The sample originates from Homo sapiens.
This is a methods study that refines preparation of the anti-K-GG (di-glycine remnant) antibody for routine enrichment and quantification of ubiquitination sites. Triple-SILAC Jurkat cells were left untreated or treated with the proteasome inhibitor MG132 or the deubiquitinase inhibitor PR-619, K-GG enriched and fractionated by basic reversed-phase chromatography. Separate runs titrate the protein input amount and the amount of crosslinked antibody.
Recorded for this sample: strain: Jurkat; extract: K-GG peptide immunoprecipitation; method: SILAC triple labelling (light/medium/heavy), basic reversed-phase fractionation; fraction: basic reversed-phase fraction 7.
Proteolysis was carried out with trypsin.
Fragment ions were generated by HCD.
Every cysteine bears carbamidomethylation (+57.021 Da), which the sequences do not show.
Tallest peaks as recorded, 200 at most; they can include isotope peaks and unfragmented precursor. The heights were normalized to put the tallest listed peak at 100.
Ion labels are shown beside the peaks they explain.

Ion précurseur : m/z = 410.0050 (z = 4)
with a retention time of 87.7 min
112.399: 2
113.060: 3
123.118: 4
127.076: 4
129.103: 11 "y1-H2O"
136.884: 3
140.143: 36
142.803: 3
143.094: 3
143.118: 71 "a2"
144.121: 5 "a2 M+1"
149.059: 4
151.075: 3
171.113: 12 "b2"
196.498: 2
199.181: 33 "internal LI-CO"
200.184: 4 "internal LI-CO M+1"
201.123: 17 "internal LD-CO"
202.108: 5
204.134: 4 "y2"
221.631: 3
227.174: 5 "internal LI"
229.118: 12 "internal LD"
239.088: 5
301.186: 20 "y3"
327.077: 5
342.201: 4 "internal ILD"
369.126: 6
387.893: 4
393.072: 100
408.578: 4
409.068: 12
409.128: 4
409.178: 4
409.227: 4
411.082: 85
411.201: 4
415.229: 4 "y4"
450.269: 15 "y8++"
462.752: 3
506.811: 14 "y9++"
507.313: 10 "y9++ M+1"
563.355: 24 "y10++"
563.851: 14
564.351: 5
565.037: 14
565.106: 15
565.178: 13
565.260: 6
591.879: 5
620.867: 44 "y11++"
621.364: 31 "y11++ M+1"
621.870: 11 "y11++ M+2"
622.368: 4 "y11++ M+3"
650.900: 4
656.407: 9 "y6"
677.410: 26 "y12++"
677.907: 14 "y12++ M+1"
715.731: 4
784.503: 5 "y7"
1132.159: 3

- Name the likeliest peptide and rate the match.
  - GLILDLLDKLKNPGK (99%)